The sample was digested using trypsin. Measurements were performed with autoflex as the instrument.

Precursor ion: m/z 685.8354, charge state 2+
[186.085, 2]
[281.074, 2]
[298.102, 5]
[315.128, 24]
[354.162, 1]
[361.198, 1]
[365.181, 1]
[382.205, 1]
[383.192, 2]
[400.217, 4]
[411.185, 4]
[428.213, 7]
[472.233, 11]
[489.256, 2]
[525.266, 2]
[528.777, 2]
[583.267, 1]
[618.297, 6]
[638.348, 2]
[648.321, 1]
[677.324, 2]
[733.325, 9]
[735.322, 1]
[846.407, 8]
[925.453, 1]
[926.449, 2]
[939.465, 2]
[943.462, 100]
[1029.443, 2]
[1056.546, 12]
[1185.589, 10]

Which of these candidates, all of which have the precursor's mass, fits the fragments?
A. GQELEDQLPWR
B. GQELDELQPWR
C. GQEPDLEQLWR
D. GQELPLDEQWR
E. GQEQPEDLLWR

Choice D, GQELPLDEQWR.

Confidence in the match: secure
Ions assigned:
  943.462 y7
  315.128 b3
  1056.546 y8
  472.233 y7++
  1185.589 y9
  733.325 y5
  846.407 y6
  428.213 b4
  618.297 y4
  298.102 b3-NH3
  400.217 a4
  411.185 b4-NH3
  528.777 y8++
  489.256 y3
  186.085 b2
  677.324 prec-NH3++
  525.266 b5
  638.348 b6
  583.267 PLDEQ internal
  361.198 y2
  648.321 y10-H2O++
  925.453 y7-H2O